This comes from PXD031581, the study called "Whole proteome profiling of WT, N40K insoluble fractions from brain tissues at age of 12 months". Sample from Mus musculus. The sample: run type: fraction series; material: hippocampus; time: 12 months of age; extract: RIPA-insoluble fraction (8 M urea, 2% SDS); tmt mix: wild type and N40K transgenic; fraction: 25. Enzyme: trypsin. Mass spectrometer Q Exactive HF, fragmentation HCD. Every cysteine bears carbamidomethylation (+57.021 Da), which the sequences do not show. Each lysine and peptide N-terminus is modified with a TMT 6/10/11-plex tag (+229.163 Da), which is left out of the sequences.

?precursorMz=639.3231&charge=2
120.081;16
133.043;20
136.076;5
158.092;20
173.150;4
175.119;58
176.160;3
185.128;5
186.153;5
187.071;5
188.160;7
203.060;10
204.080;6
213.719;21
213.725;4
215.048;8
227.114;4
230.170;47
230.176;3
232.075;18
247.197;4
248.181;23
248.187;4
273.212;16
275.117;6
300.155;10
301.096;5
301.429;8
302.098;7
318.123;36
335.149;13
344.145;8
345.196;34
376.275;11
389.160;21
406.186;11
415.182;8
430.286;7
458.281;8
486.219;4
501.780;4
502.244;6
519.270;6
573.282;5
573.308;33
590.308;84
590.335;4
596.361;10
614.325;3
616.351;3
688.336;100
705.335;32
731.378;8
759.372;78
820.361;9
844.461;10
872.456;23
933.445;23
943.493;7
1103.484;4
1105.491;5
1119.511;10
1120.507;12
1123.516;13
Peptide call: DLDDALACR - near certain, 99%
Mods: only the fixed ones; Elemental formula: C49[13C]4H89N14[15N]O19S; Theoretical neutral mass: 1276.6284 Da; Mass error: +2.5 ppm; Cleavages seen: 8 of 8; Measured neutral mass: 1276.632 Da; Residues the ladder does not order: none
Ion assignments:
120.081;16 (?)
133.043;20 (imm C(cam))
136.076;5 (?)
158.092;20 (y1-NH3)
173.150;4 (?)
175.119;58 (y1)
176.160;3 (?)
185.128;5 (internal AL)
186.153;5 (?)
187.071;5 (internal DA)
188.160;7 (?)
203.060;10 (?)
204.080;6 (internal AC-CO)
213.719;21 (?)
213.725;4 (?)
215.048;8 (?)
227.114;4 (?)
230.170;47 (intact tag)
230.176;3 (?)
232.075;18 (internal AC)
247.197;4 (?)
248.181;23 (?)
248.187;4 (?)
273.212;16 (?)
275.117;6 (?)
300.155;10 (internal DAL)
301.096;5 (?)
301.429;8 (?)
302.098;7 (internal DDA)
318.123;36 (y2-NH3)
335.149;13 (y2)
344.145;8 (internal LDD)
345.196;34 (b1)
376.275;11 (?)
389.160;21 (y3-NH3)
406.186;11 (y3)
415.182;8 (internal LDDA)
430.286;7 (a2)
458.281;8 (b2)
486.219;4 (?)
501.780;4 (?)
502.244;6 (y4-NH3)
519.270;6 (y4)
573.282;5 (y5-NH3)
573.308;33 (b3)
590.308;84 (y5)
590.335;4 (?)
596.361;10 (?)
614.325;3 (?)
616.351;3 (?)
688.336;100 (b4)
705.335;32 (y6)
731.378;8 (a5)
759.372;78 (b5)
820.361;9 (y7)
844.461;10 (a6)
872.456;23 (b6)
933.445;23 (y8)
943.493;7 (b7)
1103.484;4 (?)
1105.491;5 (?)
1119.511;10 (?)
1120.507;12 (?)
1123.516;13 (?)